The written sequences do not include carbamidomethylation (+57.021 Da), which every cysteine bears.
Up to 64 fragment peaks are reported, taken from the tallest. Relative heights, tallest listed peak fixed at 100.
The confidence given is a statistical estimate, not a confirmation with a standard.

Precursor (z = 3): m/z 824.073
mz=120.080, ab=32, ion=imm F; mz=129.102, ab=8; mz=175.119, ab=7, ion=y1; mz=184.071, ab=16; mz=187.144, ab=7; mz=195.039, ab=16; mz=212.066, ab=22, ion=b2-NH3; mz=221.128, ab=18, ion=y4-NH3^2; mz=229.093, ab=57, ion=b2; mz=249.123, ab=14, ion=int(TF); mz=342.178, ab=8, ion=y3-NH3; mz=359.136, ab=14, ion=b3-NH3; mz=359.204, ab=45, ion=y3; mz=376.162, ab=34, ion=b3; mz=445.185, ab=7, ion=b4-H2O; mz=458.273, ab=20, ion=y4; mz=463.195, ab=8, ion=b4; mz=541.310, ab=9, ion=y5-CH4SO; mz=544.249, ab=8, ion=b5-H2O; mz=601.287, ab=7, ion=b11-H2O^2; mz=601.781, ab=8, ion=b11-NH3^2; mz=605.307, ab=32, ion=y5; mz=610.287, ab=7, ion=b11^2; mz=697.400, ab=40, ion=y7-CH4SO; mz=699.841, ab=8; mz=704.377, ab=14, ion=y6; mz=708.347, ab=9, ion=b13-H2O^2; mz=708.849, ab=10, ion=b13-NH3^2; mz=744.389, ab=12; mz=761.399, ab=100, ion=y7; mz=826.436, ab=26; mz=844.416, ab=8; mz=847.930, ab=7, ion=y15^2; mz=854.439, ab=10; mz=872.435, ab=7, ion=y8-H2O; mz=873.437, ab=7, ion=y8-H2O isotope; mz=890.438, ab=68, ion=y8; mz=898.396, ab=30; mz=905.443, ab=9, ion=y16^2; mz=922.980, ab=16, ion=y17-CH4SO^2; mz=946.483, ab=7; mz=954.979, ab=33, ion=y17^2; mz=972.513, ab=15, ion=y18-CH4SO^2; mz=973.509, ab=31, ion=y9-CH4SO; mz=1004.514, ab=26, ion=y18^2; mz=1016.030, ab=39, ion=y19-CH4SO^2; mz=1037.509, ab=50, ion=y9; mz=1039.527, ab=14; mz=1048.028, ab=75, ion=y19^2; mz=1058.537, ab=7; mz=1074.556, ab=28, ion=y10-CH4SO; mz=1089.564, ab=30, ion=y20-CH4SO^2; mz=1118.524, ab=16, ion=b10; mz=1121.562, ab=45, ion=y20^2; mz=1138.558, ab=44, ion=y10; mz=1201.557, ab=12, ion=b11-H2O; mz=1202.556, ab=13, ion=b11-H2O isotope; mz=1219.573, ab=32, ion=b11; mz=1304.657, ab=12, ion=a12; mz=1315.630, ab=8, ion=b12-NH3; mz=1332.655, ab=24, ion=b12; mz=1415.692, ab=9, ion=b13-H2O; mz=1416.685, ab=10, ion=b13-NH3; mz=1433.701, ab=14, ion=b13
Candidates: {"NNFSVVDRGETITFEGVM[Oxidation]VPSR": "secure, 99%"}
Order not shown by the fragments: R8-E10, P20-S21

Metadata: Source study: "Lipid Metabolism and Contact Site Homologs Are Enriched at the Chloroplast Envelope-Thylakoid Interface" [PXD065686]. Species: Lathyrus oleraceus. Sample conditions: material: chloroplast membrane fraction; extract: sucrose gradient membrane fraction, in-gel tryptic digest. Proteins were subjected to digestion with trypsin. The spectra were recorded on Orbitrap Eclipse.